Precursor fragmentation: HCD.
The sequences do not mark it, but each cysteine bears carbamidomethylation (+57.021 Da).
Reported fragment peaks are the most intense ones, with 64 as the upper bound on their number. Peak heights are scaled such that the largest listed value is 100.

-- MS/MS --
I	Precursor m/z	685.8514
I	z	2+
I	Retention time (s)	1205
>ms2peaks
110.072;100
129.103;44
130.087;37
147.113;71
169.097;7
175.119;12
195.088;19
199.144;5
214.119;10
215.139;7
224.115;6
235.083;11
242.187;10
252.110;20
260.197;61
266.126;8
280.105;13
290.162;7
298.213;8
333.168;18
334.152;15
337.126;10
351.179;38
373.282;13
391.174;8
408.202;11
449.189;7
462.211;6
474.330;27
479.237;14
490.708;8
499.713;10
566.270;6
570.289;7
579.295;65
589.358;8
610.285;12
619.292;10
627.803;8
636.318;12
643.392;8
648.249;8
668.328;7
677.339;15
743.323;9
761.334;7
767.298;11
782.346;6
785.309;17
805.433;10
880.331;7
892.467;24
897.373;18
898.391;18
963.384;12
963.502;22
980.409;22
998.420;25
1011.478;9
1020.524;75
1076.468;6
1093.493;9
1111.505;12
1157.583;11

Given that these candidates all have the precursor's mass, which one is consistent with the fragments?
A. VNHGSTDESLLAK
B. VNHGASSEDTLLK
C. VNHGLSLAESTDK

Option B.

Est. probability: 0.99
Annotated peaks: 110.07 -> imm H, 129.10 -> y(1)-H2O+, 130.09 -> y(1)-NH3+, 147.11 -> y(1)+, 195.09 -> internal-HG, 214.12 -> b(2)+, 215.14 -> internal-TL, 224.12 -> internal-NH-CO, 242.19 -> y(2)-H2O+, 252.11 -> internal-NH, 260.20 -> y(2)+, 266.13 -> internal-HGA, 333.17 -> b(3)-H2O+, 334.15 -> b(3)-NH3+, 351.18 -> b(3)+, 373.28 -> y(3)+, 391.17 -> b(4)-NH3+, 408.20 -> b(4)+, 449.19 -> b(9)++, 462.21 -> b(5)-NH3+, 474.33 -> y(4)+, 479.24 -> b(5)+, 490.71 -> b(10)-H2O++, 499.71 -> b(10)++, 566.27 -> b(6)+, 570.29 -> y(11)-H2O++, 579.30 -> y(11)++, 589.36 -> y(5)+, 627.80 -> y(12)-NH3++, 636.32 -> y(12)++, 677.34 -> parent-NH3++, 782.35 -> b(8)+, 805.43 -> y(7)+, 892.47 -> y(8)+, 897.37 -> b(9)+, 963.50 -> y(9)+, 980.41 -> b(10)-H2O+, 998.42 -> b(10)+, 1020.52 -> y(10)+, 1093.49 -> b(11)-H2O+, 1111.51 -> b(11)+, 1157.58 -> y(11)+